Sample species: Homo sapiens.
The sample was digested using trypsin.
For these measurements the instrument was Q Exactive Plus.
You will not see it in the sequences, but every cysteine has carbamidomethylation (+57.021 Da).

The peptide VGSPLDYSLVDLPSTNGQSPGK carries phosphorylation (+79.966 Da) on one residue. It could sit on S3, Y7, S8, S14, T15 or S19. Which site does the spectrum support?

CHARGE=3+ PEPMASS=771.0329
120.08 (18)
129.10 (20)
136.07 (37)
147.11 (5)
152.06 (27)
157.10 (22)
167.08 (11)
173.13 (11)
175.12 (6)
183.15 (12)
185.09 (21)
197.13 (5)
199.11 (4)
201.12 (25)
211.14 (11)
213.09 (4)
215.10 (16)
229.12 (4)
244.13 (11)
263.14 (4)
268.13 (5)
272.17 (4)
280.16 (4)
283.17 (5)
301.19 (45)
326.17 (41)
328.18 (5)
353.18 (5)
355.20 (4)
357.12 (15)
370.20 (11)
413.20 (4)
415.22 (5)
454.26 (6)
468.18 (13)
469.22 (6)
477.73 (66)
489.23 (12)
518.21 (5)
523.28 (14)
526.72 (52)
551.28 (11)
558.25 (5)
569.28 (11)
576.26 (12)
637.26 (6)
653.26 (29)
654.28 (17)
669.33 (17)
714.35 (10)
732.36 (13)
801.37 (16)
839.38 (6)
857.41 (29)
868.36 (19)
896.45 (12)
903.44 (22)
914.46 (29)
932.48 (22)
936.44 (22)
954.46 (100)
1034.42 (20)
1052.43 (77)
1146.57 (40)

On the basis of y4 at 468.18 and y6 at 653.26, the site that fits is S19, not T15. A fit to y4 at 468.18, y6 at 653.26 and y8 at 868.36 is obtained with S19 and not with S14. Looking at y10^2+ at 526.72, y10 at 1052.43 and b11 at 1146.57, the match is with S19, not with S8. Localized to S19: VGSPLDYSLVDLPSTNGQS[Phospho]PGK.

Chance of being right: 99%
Explained peaks:
* 147.11 = y1
* 301.19 = y3
* 468.18 = y4
* 653.26 = y6
* 868.36 = y8
* 1052.43 = y10
* 526.72 = y10^2+
* 157.10 = b2
* 244.13 = b3
* 454.26 = b5
* 569.28 = b6
* 732.36 = b7
* 932.48 = b9
* 1146.57 = b11
* 283.17 = y3-18
* 370.20 = y4-98
* 669.33 = y7-98
* 857.41 = y9-98
* 954.46 = y10-98
* 1034.42 = y10-18
* 477.73 = y10-98^2+
* 518.21 = y10-17^2+
* 551.28 = b6-18
* 714.35 = b7-18
* 801.37 = b8-18
* 914.46 = b9-18
* 129.10 = a2
* 167.08 = internal-SP-18
* 173.13 = internal-SL-28
* 183.15 = internal-PL-28
* 185.09 = internal-SP
* 201.12 = internal-SL
* 211.14 = internal-PL
* 215.10 = internal-VD
* 229.12 = internal-LD
* 326.17 = internal-PLD
* 328.18 = internal-LVD
* 355.20 = internal-GSPL
* 413.20 = internal-SPLD
* 415.22 = internal-SLVD
* 489.23 = internal-PLDY
* 576.26 = internal-PLDYS